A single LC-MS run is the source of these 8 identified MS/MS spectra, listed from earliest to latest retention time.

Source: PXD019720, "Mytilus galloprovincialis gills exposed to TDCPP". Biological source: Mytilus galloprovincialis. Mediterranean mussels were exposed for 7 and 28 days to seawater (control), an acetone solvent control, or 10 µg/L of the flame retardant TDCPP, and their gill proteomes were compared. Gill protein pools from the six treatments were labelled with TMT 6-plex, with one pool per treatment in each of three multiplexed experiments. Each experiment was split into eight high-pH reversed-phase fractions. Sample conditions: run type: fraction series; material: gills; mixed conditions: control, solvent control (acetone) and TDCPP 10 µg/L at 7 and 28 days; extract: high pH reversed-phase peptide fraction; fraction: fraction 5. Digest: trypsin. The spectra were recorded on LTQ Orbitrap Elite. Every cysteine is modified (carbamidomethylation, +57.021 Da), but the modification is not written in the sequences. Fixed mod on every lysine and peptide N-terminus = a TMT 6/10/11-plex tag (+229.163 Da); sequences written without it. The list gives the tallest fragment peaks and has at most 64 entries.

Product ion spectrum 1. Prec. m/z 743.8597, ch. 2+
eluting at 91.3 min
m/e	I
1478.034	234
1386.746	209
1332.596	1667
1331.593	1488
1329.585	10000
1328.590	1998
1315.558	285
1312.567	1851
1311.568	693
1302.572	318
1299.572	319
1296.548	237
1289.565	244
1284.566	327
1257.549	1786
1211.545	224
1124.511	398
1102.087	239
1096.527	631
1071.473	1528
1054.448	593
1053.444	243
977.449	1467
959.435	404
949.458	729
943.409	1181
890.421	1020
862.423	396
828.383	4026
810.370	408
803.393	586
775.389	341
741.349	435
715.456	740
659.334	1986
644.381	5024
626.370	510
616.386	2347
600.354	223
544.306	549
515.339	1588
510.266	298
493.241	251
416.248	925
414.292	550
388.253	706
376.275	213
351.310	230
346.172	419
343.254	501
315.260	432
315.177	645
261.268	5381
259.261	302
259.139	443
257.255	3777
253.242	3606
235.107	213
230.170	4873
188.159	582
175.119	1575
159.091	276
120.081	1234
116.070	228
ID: WQDSGSSFSTR (firm)
Ions assigned: {"cleaved tag": 230.170, "y8": 828.383, "b3": 659.334, "y1": 175.119, "y10": 1071.473, "b7": 977.449, "imm F": 120.081, "y9": 943.409, "b6": 890.421, "b1": 416.248, "a7": 949.458, "a1": 388.253, "a8": 1096.527, "y10-NH3": 1054.448, "b5": 803.393, "b2": 544.306, "y2-NH3": 259.139, "y7": 741.349, "y3-NH3": 346.172, "y8-H2O": 810.370, "b7-H2O": 959.435, "b8": 1124.511, "a6": 862.423, "a5": 775.389, "y4": 510.266, "imm W": 159.091, "y4-NH3": 493.241, "y10-H2O": 1053.444, "b9": 1211.545}

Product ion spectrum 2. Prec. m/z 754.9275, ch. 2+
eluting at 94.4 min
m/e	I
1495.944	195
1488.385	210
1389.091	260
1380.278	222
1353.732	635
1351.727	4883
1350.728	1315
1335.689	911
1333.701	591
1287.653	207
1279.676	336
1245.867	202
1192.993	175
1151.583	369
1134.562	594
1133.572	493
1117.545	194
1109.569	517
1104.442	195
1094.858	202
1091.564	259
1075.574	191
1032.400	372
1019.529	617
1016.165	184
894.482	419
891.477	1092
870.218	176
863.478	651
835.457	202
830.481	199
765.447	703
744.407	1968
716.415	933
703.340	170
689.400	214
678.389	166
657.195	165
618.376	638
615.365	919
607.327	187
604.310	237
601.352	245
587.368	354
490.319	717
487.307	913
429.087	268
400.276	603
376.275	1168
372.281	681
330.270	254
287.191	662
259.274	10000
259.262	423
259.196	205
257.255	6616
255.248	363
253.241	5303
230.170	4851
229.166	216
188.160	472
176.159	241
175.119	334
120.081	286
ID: GLSQEFQNK (firm)
Ions assigned: {"cleaved tag": 230.170, "b5": 744.407, "y1": 376.275, "b6": 891.477, "a5": 716.415, "b4": 615.365, "b3": 487.307, "y2": 490.319, "y4": 765.447, "a2": 372.281, "b1": 287.191, "a6": 863.478, "y3": 618.376, "b7": 1019.529, "b2": 400.276, "y7": 1109.569, "b8": 1133.572, "y5": 894.482, "a4": 587.368, "imm F": 120.081, "y7-H2O": 1091.564, "y3-NH3": 601.352, "a1": 259.196}

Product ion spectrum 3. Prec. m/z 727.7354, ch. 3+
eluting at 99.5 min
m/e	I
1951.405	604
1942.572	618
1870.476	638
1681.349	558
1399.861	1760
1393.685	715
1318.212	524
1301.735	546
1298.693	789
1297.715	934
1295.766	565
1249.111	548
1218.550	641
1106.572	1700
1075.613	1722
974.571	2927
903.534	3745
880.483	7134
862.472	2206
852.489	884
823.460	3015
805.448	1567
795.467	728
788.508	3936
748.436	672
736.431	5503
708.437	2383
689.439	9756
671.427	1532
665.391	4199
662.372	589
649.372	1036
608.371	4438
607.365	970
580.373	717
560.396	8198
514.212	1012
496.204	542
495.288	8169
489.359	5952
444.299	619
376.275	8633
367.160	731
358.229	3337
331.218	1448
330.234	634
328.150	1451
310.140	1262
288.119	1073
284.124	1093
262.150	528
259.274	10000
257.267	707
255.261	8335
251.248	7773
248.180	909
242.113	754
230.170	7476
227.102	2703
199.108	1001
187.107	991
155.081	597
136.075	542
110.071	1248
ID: QHLGASGPETADVEALK (firm)
Ions assigned: {"y4": 689.439, "y1": 376.275, "y3": 560.396, "b2": 495.288, "cleaved tag": 230.170, "b7": 880.483, "y2": 489.359, "b5": 736.431, "b3": 608.371, "b4": 665.391, "y5": 788.508, "y6": 903.534, "b1": 358.229, "b6": 823.460, "y7": 974.571, "int PE": 227.102, "a5": 708.437, "b7-H2O": 862.472, "y8": 1075.613, "b9": 1106.572, "b6-H2O": 805.448, "y4-H2O": 671.427, "int PET": 328.150, "int PET-H2O": 310.140, "imm H": 110.071, "int GPE": 284.124, "int TAD": 288.119, "int PETAD": 514.212, "int PE-CO": 199.108, "a7": 852.489, "int SGP": 242.113, "a6": 795.467, "a3": 580.373, "b12": 1393.685, "a1": 330.234, "int GP": 155.081}

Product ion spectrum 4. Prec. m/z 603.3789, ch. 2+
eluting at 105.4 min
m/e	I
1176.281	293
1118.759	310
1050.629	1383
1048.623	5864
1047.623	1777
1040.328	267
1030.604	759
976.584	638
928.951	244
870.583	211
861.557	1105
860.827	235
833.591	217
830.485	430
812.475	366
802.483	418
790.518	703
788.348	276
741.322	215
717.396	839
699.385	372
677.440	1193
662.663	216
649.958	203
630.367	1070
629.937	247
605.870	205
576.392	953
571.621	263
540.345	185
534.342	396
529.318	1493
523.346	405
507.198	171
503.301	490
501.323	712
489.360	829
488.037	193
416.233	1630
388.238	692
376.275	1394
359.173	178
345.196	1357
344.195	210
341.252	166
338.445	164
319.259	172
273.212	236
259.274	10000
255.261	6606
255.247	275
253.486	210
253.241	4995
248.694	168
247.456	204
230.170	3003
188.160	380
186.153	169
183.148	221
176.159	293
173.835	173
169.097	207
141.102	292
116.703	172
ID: DALTSLK (firm)
Ions assigned: {"cleaved tag": 230.170, "b2": 416.233, "b3": 529.318, "y1": 376.275, "b1": 345.196, "y4": 677.440, "y6": 861.557, "b4": 630.367, "y3": 576.392, "b5": 717.396, "y2": 489.360, "a3": 501.323, "y5": 790.518, "a2": 388.238, "b6": 830.485, "a6": 802.483, "b5-H2O": 699.385, "b6-H2O": 812.475}

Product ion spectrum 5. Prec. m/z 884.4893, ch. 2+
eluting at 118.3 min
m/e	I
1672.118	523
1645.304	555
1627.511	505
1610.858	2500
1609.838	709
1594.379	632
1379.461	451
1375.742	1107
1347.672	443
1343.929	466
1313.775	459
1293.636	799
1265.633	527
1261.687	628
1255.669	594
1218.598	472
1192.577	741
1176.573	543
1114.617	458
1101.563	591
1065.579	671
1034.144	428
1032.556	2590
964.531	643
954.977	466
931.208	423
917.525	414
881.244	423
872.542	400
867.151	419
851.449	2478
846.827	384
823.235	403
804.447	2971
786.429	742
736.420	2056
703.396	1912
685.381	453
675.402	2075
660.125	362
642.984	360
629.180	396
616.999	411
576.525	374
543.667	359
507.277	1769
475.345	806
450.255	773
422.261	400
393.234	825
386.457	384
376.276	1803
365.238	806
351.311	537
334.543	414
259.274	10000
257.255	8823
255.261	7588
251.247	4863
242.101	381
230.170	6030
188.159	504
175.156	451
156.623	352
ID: YGGPVTIDCTVK (firm)
Ions assigned: {"cleaved tag": 230.170, "b6": 804.447, "b8": 1032.556, "y5": 851.449, "a5": 675.402, "y4": 736.420, "b5": 703.396, "y1": 376.276, "b3": 507.277, "y11": 1375.742, "b1": 393.234, "a1": 365.238, "y2": 475.345, "b10": 1293.636, "b2": 450.255, "b6-H2O": 786.429, "b9": 1192.577, "y7": 1065.579, "y6": 964.531, "y9": 1261.687, "a10": 1265.633, "b5-H2O": 685.381, "b7": 917.525, "a2": 422.261}

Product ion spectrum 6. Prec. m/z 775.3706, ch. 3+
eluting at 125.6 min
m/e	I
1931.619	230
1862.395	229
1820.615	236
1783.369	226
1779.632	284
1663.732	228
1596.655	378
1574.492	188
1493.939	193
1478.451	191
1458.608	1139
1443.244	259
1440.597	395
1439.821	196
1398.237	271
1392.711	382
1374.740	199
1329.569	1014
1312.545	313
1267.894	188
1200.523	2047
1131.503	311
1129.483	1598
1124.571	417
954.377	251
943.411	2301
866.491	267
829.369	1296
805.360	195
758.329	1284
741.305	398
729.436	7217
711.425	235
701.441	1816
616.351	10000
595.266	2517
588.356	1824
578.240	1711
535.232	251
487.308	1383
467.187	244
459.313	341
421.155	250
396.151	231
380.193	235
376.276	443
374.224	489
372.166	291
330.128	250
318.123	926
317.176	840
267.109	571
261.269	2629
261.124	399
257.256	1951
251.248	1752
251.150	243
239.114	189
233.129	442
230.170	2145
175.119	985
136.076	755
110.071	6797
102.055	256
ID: GSLEIHEEAWNAYPYCR (firm)
Ions assigned: {"b4": 616.351, "b5": 729.436, "imm H": 110.071, "y4": 595.266, "y7": 943.411, "cleaved tag": 230.170, "y9": 1200.523, "a4": 588.356, "a5": 701.441, "y4-NH3": 578.240, "y8": 1129.483, "b3": 487.308, "y6": 829.369, "y5": 758.329, "y11": 1458.608, "y10": 1329.569, "y1": 175.119, "y2-NH3": 318.123, "imm Y": 136.076, "int HE": 267.109, "b2": 374.224, "int YP-CO": 233.129, "b8": 1124.571, "int YP": 261.124, "y5-NH3": 741.305, "y11-H2O": 1440.597, "a3": 459.313, "y10-NH3": 1312.545, "int AWN": 372.166, "b6": 866.491, "imm E": 102.055, "int WNAY": 535.232, "int PYC": 421.155, "int EEA": 330.128, "int HEEA": 467.187, "int IH": 251.150, "int EIH": 380.193, "b5-H2O": 711.425, "int HEE": 396.151, "int HE-CO": 239.114}

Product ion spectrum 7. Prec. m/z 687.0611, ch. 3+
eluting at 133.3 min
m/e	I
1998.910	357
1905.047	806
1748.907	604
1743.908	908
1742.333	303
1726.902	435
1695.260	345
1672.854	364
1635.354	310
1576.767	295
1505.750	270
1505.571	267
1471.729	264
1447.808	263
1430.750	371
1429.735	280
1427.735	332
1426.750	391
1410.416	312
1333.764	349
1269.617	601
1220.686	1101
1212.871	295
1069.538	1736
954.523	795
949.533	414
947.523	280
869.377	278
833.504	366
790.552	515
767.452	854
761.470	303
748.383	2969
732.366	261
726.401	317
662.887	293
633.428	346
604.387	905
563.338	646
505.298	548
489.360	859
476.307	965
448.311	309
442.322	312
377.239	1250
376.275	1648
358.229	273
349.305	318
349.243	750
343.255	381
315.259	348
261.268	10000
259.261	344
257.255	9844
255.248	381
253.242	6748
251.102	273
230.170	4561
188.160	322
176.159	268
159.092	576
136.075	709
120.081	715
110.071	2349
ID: FVSYLDDAEGKK (firm)
Ions assigned: {"cleaved tag": 230.170, "b7": 1069.538, "y1": 376.275, "b1": 377.239, "y7": 1220.686, "b2": 476.307, "a1": 349.243, "imm F": 120.081, "imm Y": 136.075, "b3": 563.338, "b9": 1269.617, "y3": 790.552, "y8": 1333.764, "b4": 726.401, "a2": 448.311}

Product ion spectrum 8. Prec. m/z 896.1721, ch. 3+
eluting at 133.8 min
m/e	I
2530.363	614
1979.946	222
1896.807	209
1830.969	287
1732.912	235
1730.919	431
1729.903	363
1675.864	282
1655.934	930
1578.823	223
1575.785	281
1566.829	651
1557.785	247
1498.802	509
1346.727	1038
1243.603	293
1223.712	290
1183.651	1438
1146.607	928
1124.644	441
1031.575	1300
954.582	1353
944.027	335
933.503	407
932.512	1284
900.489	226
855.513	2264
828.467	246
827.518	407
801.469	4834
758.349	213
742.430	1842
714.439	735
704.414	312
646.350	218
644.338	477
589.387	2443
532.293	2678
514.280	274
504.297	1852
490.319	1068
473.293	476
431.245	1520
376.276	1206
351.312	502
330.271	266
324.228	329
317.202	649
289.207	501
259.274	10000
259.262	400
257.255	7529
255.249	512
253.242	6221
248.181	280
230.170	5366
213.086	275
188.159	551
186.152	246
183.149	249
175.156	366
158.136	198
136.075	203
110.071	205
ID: SNTPILVNDKDVMPDVNK (firm)
Ions assigned: {"cleaved tag": 230.170, "y5": 801.469, "b3": 532.293, "y3": 589.387, "b6": 855.513, "a3": 504.297, "b5": 742.430, "b2": 431.245, "b9": 1183.651, "b7": 954.582, "y7": 1031.575, "y6": 932.512, "y1": 376.276, "y2": 490.319, "b11": 1655.934, "y8": 1146.607, "a5": 714.439, "b1": 317.202, "a1": 289.207, "y2-NH3": 473.293, "a6": 827.518, "int PIL": 324.228, "y4": 704.414, "int PD": 213.086, "b3-H2O": 514.280, "b11^2+": 828.467}